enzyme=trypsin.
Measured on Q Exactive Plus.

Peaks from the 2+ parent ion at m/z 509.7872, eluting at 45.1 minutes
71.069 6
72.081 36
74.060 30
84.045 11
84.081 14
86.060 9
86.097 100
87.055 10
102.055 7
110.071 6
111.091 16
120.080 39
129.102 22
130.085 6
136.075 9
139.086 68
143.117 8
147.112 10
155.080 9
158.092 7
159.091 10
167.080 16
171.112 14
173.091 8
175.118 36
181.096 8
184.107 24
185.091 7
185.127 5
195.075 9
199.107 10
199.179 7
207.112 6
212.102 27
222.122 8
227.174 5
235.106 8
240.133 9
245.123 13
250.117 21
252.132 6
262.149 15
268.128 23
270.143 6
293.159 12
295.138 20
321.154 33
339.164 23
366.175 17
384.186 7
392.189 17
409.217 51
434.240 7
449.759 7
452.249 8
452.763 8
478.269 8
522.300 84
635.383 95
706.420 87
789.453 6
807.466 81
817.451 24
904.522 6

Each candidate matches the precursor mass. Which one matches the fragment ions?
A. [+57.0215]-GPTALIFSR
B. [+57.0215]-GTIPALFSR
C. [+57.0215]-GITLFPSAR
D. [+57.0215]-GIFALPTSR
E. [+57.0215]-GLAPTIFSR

A, that is, [+57.0215]-GPTALIFSR. Matching b and y ions: 11 for A, 6 for B, 3 for C, 4 for D and 6 for E.

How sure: 85%
Ion assignments:
Imm-T 74.060
Imm-L/I 86.097
a1 87.055
Imm-F 120.080
internal-TA-H2O 155.080
y1-NH3 158.092
internal-PT-CO 171.112
internal-TA 173.091
y1 175.118
internal-PT-H2O 181.096
a2 184.107
internal-AL 185.127
internal-PT 199.107
internal-LI-CO 199.179
internal-FS-CO 207.112
b2 212.102
internal-LI 227.174
internal-FS 235.106
y2-NH3 245.123
internal-PTA-H2O 252.132
y2 262.149
internal-PTA 270.143
b3-H2O 295.138
b4-H2O 366.175
b4 384.186
y3-NH3 392.189
y3 409.217
y8++ 452.763
y4 522.300
y5 635.383
y6 706.420
y7-H2O 789.453
y7 807.466
y8 904.522